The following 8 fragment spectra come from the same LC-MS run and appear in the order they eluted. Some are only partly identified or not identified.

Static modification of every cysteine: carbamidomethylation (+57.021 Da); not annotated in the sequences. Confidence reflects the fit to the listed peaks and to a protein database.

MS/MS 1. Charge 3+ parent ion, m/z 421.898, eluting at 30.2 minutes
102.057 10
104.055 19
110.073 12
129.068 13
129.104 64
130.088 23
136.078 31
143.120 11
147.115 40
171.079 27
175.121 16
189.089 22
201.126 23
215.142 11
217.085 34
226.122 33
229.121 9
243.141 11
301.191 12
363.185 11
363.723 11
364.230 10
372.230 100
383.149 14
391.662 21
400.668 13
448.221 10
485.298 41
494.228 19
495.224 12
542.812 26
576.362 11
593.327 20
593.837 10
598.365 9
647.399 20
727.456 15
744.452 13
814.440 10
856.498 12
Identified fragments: no assignments
Call: none found

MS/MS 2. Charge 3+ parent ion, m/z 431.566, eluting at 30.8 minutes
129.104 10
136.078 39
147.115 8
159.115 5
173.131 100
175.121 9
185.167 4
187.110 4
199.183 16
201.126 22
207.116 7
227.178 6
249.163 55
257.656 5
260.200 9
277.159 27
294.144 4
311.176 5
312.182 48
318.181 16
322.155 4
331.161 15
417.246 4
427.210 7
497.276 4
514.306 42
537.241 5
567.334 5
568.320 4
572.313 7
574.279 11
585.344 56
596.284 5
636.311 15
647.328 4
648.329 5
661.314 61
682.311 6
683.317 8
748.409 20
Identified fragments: no assignments
Call: no peptide assigned

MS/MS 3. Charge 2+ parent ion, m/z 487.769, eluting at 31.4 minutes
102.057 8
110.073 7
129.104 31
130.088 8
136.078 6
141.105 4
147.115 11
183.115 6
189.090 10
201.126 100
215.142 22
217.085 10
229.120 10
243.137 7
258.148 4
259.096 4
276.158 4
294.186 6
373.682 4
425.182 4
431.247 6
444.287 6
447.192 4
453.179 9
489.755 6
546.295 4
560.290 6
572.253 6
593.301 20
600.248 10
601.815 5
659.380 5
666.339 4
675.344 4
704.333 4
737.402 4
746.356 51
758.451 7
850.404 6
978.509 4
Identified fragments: {"147.115": "y(1) +K", "444.287": "y(4) +PLS", "659.380": "y(6) +NT", "758.451": "y(7) +V", "217.085": "b(2) +SE", "129.104": "y(1)-H2O", "130.088": "y(1)-NH3", "189.090": "a(2)", "102.057": "imm(E)"}
Call: SEVNTPLSK
Assignment confidence: moderate, 80%
Runners-up: none

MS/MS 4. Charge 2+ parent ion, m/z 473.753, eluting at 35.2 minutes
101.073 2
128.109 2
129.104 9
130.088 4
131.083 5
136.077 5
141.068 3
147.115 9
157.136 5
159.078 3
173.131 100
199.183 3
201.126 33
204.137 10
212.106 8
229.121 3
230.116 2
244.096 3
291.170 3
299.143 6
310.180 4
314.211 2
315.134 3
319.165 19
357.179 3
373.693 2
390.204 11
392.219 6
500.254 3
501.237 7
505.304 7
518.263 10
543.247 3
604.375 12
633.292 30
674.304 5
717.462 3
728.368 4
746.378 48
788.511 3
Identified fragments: no assignments
Call: no peptide assigned

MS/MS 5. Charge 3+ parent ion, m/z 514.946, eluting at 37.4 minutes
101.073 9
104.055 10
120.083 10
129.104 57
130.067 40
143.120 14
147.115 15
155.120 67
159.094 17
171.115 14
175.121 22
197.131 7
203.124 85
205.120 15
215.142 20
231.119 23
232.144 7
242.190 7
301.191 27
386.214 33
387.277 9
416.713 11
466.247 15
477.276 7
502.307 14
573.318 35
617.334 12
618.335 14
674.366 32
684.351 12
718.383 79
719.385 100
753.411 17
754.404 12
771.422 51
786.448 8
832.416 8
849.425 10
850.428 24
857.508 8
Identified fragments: {"175.121": "y(1) +R", "573.318": "y(5)", "674.366": "y(6) +T", "771.422": "y(7) +P", "386.214": "y(7)^2+", "242.190": "b(2) +LK", "753.411": "y(7)-H2O", "754.404": "b(6)-H2O", "101.073": "imm(Q)", "159.094": "imm(W)"}
Call: LKQDWTPTGNLNR
Assignment confidence: high, 90%
Runners-up: none
Modifications: none
Share of listed intensity explained: 24%

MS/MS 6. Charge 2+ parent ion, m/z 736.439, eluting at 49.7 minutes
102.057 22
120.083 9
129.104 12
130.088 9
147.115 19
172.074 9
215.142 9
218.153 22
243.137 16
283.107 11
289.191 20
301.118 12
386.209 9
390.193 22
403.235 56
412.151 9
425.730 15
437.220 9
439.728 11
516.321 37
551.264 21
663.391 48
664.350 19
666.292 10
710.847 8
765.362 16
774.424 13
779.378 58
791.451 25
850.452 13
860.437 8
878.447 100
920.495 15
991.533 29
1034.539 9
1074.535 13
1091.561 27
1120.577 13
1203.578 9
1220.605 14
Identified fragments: no assignments
Call: none found

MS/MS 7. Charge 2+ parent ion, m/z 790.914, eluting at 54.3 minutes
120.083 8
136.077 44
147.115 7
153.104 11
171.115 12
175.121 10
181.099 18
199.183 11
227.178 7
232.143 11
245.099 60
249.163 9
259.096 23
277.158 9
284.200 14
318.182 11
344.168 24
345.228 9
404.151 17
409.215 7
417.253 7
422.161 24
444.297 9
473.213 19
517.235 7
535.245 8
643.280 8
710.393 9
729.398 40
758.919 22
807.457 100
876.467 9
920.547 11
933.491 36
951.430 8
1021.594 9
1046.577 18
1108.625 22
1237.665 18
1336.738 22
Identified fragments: {"147.115": "y(1) +K", "318.182": "y(4) +GGG", "417.253": "y(5) +V", "729.398": "y(8) +PSQ", "876.467": "y(9) +F", "933.491": "y(10) +G", "1046.577": "y(11) +L", "259.096": "b(2) +EE", "422.161": "b(3) +Y", "535.245": "b(4) +L", "404.151": "b(3)-H2O", "517.235": "b(4)-H2O", "284.200": "int. LLG", "120.083": "imm(F)", "136.077": "imm(Y)"}
Call: EEYLLGFPSQVGGGK
Assignment confidence: very high, 99%
Runners-up: none
Modifications: none
Share of listed intensity explained: 38%

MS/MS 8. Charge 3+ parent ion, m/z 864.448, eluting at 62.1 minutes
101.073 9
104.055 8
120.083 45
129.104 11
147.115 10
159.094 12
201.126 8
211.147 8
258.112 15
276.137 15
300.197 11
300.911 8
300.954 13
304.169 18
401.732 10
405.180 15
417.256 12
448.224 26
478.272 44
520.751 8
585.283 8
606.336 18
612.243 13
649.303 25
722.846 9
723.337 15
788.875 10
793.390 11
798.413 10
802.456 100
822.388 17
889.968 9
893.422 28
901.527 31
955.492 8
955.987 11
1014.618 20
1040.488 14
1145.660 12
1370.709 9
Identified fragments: no assignments
Call: unassigned

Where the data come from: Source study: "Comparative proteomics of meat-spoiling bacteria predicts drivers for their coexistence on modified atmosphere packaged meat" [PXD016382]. The sample: material: bacterial cells; medium: meat simulation medium; time: exponential growth phase. Proteins were proteolysed with trypsin. Fragment spectra were generated by HCD and measured on Q Exactive HF-X.